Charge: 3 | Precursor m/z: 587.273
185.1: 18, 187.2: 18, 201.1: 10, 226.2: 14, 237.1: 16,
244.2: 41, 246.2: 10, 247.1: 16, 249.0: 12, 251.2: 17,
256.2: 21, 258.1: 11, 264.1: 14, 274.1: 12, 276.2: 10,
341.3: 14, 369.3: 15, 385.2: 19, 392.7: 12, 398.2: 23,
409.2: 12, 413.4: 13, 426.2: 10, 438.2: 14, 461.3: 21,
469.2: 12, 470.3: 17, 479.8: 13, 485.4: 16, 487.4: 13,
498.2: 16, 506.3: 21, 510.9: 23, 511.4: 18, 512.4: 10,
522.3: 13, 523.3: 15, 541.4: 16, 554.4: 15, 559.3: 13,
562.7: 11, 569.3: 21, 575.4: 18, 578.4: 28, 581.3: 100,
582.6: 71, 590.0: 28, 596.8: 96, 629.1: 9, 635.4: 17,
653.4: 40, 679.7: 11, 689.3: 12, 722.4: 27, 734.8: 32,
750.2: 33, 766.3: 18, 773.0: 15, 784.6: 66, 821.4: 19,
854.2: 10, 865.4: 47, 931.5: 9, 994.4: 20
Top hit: LHFLAPSEDDETEEK (near certain)
Molecular formula: C76H114N18O30
Calculated monoisotopic mass: 1758.7948 Da
Share of listed intensity explained: 30%
Measured neutral mass: 1758.797 Da
Identified fragments: p-H2O(3+) = 581.3, y7 = 865.4, y6 = 750.2, y10(2+) = 590.0, b3 = 398.2, y4 = 506.3, b4(2+) = 256.2, y8 = 994.4, b4 = 511.4, b7 = 766.3, b2 = 251.2, y5 = 635.4, y9(2+) = 541.4, b10-H2O(2+) or a5 = 554.4, y2-H2O = 258.1, y2 = 276.2

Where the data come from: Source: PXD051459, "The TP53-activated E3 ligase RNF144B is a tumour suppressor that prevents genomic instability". The biological material was derived from Mus musculus. Sample conditions: material: oncogene-expressing (E1A, HRas G12V) mouse embryonic fibroblasts; genotype: control shRNA (Renilla); medium: DMEM with 10% FBS. Enzyme: trypsin. Measured on Orbitrap Eclipse (HCD). Fragment tolerance: 0.5 m/z.